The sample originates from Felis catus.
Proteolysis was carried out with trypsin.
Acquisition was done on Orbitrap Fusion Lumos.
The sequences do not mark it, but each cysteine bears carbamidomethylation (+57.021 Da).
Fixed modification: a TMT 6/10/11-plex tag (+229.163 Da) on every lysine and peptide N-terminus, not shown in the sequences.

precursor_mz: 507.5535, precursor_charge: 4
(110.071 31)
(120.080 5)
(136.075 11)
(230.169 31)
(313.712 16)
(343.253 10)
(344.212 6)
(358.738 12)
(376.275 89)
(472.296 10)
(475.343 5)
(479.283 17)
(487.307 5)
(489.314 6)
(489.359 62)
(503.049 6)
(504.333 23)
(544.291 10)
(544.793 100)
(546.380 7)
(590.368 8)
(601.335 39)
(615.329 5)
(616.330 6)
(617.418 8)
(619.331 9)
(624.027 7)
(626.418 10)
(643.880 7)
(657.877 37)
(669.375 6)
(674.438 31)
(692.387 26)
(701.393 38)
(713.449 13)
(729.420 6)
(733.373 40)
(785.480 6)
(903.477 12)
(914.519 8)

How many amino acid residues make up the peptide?
Number of residues: 11.

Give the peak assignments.
110.071 -> immonium H; 230.169 -> intact tag; 313.712 -> y3(2+); 358.738 -> b2(2+); 376.275 -> y1; 489.359 -> y2; 503.049 -> parent-H2O(4+); 544.793 -> b5(2+); 601.335 -> b6(2+); 626.418 -> y3; 657.877 -> b7(2+); 692.387 -> b8-H2O(2+); 701.393 -> b8(2+); 713.449 -> y4

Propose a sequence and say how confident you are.
- EKPCDILSHLK: 99%

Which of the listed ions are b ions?
b2, b5, b6, b7 and b8.

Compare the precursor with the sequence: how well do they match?
The m/z should be 507.5536 in theory, so the error is -0.2 ppm.

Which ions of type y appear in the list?
y1, y2, y3 and y4.